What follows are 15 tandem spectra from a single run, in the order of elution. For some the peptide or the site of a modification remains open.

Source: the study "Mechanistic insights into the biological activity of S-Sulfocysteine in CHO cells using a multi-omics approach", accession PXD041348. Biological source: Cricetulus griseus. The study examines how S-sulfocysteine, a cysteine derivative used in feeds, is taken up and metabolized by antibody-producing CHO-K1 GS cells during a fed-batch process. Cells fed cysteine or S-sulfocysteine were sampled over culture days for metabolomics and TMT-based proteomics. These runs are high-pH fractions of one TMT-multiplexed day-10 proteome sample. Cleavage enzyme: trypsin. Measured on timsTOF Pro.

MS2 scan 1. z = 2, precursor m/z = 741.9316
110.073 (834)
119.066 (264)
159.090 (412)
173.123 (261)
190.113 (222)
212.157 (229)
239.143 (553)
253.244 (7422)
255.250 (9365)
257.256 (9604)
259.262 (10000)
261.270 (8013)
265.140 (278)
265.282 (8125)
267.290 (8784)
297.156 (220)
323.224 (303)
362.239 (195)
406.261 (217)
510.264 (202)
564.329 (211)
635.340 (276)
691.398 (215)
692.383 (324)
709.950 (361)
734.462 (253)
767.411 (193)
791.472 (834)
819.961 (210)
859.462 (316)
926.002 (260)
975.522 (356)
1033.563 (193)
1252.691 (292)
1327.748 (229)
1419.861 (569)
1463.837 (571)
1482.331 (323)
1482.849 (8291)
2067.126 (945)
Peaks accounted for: 159.090 (immonium W); 406.261 (b1); 564.329 (b3); 692.383 (b4); 791.472 (y4); 975.522 (b6); 1482.849 (precursor)
Rank 1: [+304.2071]-TGTQPWGK[+304.2071]
Confidence: 90%
PTMs: a TMTpro tag on the N-terminus and a TMTpro tag on K8
Error: -0.1 ppm
Matched intensity: 13%
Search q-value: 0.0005
Order not shown by the fragments: G2-T3, P5-W6, G7-K8

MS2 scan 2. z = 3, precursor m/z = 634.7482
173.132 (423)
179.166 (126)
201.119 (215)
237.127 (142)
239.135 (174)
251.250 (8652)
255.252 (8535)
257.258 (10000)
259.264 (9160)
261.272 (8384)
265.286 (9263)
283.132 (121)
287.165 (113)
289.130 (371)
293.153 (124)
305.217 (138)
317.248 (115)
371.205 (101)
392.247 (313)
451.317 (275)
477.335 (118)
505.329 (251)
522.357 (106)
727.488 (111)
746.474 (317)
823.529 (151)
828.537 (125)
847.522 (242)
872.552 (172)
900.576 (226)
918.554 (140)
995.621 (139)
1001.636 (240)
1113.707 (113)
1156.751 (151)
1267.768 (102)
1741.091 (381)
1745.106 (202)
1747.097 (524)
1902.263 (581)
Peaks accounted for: 392.247 (b1); 451.317 (y1); 477.335 (a2); 505.329 (b2); 746.474 (b4); 847.522 (b5); 918.554 (b6); 1156.751 (y5)
Rank 1: [+304.2071]-SLQLTATK[+304.2071]K[+304.2071]
Confidence: 90%
PTMs: a TMTpro tag on the N-terminus, a TMTpro tag on K8 and a TMTpro tag on K9
Error: +5.1 ppm
Matched intensity: 3%
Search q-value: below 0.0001
Order not shown by the fragments: Q3-L4, T7-K8

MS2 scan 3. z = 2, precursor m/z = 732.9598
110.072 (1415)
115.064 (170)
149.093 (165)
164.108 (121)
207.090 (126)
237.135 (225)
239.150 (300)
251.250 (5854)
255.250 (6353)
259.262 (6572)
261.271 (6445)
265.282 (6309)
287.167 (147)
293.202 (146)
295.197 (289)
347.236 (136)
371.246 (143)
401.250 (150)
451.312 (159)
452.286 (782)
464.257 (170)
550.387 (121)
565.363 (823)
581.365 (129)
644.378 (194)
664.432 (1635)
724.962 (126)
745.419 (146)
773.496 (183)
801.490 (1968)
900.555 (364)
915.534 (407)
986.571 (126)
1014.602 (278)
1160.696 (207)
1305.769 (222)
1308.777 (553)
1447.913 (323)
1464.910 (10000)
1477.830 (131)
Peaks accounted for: 110.072 (immonium H); 401.250 (b4^2+); 452.286 (b1); 550.387 (y2); 565.363 (b2); 664.432 (b3); 773.496 (a4); 801.490 (b4); 900.555 (y5); 915.534 (b5); 1014.602 (b6); 1464.910 (precursor)
Rank 1: [+304.2071]-FLVHNVK[+304.2071]
Confidence: 90%
PTMs: a TMTpro tag on the N-terminus and a TMTpro tag on K7
Error: -4.0 ppm
Matched intensity: 33%
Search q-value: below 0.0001
Order not shown by the fragments: none

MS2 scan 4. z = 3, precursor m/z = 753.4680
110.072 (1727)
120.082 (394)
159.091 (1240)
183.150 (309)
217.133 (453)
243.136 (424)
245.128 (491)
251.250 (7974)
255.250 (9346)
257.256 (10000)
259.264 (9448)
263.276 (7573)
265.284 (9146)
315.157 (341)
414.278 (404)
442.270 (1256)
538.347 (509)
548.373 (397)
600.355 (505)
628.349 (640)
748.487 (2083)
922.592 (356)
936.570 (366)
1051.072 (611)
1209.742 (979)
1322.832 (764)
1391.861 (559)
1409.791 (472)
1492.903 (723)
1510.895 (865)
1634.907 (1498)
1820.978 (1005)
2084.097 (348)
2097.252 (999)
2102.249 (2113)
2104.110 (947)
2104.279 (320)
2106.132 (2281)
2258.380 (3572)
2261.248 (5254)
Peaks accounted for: 538.347 (y2); 748.487 (y4); 922.592 (b3); 936.570 (y6); 1209.742 (b6); 1322.832 (b7); 1391.861 (b8-H2O); 1492.903 (b9-H2O); 1510.895 (b9); 2258.380 (precursor)
Rank 1: [+304.2071]-K[+304.2071]ANLSSLSTPLSK[+304.2071]
Confidence: 90%
PTMs: a TMTpro tag on the N-terminus, a TMTpro tag on K1 and a TMTpro tag on K13
Error: -0.2 ppm
Matched intensity: 12%
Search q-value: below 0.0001
Order not shown by the fragments: K1-N3, L4-S6, S8-T9, P10-L11, S12-K13

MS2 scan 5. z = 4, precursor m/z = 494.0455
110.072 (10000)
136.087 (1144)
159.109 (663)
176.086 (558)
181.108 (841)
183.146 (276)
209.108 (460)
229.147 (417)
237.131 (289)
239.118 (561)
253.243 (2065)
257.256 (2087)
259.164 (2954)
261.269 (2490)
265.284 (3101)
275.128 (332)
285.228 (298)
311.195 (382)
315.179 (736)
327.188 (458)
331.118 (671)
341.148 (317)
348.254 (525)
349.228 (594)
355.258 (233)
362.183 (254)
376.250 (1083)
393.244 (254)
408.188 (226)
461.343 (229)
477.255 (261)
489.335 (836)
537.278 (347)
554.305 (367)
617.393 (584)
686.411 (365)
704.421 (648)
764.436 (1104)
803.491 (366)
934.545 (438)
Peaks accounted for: 110.072 (immonium H); 348.254 (a1); 376.250 (b1); 461.343 (a2); 489.335 (b2); 537.278 (y4-NH3); 554.305 (y4); 617.393 (b3); 686.411 (b4-H2O); 704.421 (b4); 764.436 (y6); 803.491 (b5); 934.545 (y8)
Rank 1: [+304.2071]-ALQSVVHAVPLHELR
Confidence: 99%
PTMs: a TMTpro tag on the N-terminus
Error: -0.7 ppm
Matched intensity: 42%
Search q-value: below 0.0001
Order not shown by the fragments: V6-H7, A8-V9, P10-L11, H12-R15

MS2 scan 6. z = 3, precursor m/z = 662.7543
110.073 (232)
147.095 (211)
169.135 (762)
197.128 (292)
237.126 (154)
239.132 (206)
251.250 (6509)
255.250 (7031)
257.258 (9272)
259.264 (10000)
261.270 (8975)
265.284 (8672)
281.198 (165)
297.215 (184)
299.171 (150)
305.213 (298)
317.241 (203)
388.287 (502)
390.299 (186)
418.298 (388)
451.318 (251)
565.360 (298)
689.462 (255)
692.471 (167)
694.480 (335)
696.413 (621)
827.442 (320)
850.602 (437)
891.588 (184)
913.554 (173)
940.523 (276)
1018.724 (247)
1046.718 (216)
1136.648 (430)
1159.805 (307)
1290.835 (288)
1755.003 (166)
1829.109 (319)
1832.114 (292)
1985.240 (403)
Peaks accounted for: 305.213 (whole tag); 390.299 (a1); 418.298 (b1); 451.318 (y1); 565.360 (y2); 827.442 (y4); 850.602 (b2); 940.523 (y5); 1018.724 (a4); 1046.718 (b4); 1136.648 (y7); 1159.805 (b5); 1290.835 (b6)
Rank 1: [+304.2071]-IK[+304.2071]PVLMMNK[+304.2071]
Confidence: 90%
PTMs: a TMTpro tag on the N-terminus, a TMTpro tag on K2 and a TMTpro tag on K9
Error: +3.0 ppm
Matched intensity: 7%
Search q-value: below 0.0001
Order not shown by the fragments: P3-V4

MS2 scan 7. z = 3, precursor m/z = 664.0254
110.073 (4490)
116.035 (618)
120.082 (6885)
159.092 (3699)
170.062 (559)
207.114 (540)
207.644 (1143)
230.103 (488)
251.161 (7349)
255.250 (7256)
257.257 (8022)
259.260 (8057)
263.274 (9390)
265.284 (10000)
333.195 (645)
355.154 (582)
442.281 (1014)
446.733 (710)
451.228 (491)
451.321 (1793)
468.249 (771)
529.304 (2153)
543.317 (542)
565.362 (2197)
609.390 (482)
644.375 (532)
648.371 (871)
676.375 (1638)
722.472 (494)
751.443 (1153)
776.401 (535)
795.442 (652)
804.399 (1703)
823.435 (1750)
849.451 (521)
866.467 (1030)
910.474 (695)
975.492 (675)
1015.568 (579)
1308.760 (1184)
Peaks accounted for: 110.073 (immonium H); 120.082 (immonium F); 159.092 (immonium W); 446.733 (b5-H2O^2+); 451.321 (y1); 529.304 (b2); 565.362 (y2); 648.371 (a3); 676.375 (b3); 751.443 (y3); 795.442 (a4); 823.435 (b4); 849.451 (y4-NH3); 866.467 (y4); 910.474 (b5)
Rank 1: [+304.2071]-HSFFSTIDWNK[+304.2071]
Confidence: 99%
PTMs: a TMTpro tag on the N-terminus and a TMTpro tag on K11
Error: -3.1 ppm
Matched intensity: 32%
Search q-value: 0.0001
Order not shown by the fragments: H1-S2, T6-I7

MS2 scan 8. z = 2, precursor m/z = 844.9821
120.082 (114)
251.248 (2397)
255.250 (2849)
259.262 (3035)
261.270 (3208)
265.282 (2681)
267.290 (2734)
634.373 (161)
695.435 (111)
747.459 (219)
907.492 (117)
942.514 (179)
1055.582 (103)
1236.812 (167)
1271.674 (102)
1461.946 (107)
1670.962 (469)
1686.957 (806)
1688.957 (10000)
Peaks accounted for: 634.373 (b3); 695.435 (y3); 747.459 (b4); 907.492 (b5); 942.514 (y5); 1055.582 (y6); 1271.674 (y8); 1688.957 (precursor)
Rank 1: [+304.2071]-LSELC[+57.0215]SMLK[+304.2071]
Confidence: 90%
PTMs: a TMTpro tag on the N-terminus, carbamidomethylation on C5 and a TMTpro tag on K9
Error: -0.1 ppm
Matched intensity: 37%
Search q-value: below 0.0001
Order not shown by the fragments: S2-E3, M7-K9

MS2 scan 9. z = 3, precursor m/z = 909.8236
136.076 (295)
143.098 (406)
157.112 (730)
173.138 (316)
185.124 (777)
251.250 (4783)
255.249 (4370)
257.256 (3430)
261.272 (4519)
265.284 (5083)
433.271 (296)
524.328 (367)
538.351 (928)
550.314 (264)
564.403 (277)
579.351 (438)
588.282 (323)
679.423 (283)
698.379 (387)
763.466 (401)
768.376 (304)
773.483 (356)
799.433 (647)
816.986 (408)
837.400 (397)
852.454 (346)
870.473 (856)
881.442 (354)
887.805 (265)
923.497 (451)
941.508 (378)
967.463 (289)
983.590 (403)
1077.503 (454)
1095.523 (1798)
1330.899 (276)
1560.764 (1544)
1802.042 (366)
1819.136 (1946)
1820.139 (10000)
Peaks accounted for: 538.351 (y2); 550.314 (b3); 698.379 (y3); 799.433 (y4); 852.454 (y5-H2O); 870.473 (y5); 923.497 (y6-H2O); 941.508 (y6); 967.463 (b7); 1077.503 (b8-H2O); 1095.523 (b8); 1560.764 (b13)
Rank 1: [+304.2071]-TSGSQDSQPSPLALLAATC[+57.0215]SK[+304.2071]
Confidence: 90%
PTMs: a TMTpro tag on the N-terminus, carbamidomethylation on C19 and a TMTpro tag on K21
Error: +3.1 ppm
Matched intensity: 17%
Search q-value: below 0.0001
Protein's organism: Cricetulus griseus
Order not shown by the fragments: T1-G3, S4-S7, P9-A13, S20-K21

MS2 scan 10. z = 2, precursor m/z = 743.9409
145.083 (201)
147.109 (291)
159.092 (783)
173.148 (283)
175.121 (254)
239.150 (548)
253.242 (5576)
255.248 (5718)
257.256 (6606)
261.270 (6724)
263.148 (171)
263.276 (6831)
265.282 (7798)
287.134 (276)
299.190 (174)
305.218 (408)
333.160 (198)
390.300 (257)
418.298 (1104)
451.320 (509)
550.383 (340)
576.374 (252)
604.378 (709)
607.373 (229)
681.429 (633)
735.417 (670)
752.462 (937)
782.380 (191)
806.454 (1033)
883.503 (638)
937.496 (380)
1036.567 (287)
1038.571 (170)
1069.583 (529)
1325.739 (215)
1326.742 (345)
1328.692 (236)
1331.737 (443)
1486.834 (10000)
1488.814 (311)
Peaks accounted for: 159.092 (immonium W); 390.300 (a1); 418.298 (b1); 451.320 (y1); 550.383 (y2); 604.378 (b2); 681.429 (y3); 735.417 (b3); 752.462 (y4); 806.454 (b4); 883.503 (y5); 937.496 (b5); 1036.567 (b6); 1069.583 (y6)
Rank 1: [+304.2071]-IWMAMVK[+304.2071]
Confidence: 90%
PTMs: a TMTpro tag on the N-terminus and a TMTpro tag on K7
Error: -1.6 ppm
Matched intensity: 14%
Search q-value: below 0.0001
Protein's organism: Cricetulus griseus
Order not shown by the fragments: none

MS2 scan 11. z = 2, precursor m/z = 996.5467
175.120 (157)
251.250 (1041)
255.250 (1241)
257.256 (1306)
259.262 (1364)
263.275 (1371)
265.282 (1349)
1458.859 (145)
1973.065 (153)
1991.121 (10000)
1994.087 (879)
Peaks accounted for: 175.120 (y1)
Rank 1: [+304.2071]-LAQQVC[+57.0215]LAISNISDR
Confidence: 60%

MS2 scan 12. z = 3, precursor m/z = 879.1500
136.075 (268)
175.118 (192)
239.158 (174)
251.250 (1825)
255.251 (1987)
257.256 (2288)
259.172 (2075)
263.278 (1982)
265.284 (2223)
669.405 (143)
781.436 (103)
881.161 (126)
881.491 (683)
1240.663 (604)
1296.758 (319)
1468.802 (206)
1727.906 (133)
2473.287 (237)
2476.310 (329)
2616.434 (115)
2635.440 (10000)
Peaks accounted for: 136.075 (immonium Y); 175.118 (y1); 781.436 (b4); 1296.758 (y9); 1468.802 (y11); 2635.440 (precursor)
Rank 1: [+304.2071]-AEYLC[+57.0215]LIGDK[+304.2071]EGALTAFR
Confidence: 60%

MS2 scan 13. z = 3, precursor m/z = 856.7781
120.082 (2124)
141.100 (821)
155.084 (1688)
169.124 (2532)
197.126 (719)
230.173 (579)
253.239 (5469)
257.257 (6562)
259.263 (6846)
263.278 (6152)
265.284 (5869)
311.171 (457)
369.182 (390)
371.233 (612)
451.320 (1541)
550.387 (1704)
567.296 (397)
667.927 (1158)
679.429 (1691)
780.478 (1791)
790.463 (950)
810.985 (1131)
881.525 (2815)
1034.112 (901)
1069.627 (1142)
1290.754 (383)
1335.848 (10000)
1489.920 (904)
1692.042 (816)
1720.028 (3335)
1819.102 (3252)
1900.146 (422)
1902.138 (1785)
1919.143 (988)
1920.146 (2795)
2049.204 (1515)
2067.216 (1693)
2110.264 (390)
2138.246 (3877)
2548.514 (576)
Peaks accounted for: 120.082 (immonium F)
Rank 1: [+304.2071]-TGFQQMAQGLLSETFLEAHR
Confidence: 60%
Another precursor seems to contribute: [+304.2071]-VETGVLK[+304.2071]PGMVVTFAPVNVTTEVK[+304.2071], 4+, precursor 857.76. Ions: 451.320 (y1); 550.387 (y2); 679.429 (y3); 780.478 (y4); 790.463 (b5); 881.525 (y5); 1290.754 (y9); 1335.848 (b7); 1489.920 (b9); 1720.028 (b11); 1819.102 (b12); 1920.146 (b13); 2067.216 (b14); 2138.246 (b15)

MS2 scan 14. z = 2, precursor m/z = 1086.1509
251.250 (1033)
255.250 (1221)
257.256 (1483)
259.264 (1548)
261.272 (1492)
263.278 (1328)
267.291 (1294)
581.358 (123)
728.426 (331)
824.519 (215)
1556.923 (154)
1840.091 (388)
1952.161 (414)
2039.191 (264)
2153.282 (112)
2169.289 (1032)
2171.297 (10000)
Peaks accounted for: 581.358 (y7-NH3^2+); 824.519 (y4); 2171.297 (precursor)
Rank 1: [+304.2071]-ETIIMTQILPYIK[+304.2071]
Confidence: 60%

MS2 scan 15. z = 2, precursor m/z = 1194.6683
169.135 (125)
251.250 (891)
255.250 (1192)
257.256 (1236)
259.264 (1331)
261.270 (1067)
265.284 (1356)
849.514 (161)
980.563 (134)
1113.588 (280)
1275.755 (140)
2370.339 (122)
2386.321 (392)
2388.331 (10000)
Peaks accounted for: 849.514 (y5); 980.563 (y6); 1113.588 (b6); 1275.755 (y9); 2388.331 (precursor)
Rank 1: [+304.2071]-EFQQYLPVVMGPLMK[+304.2071]
Confidence: 60%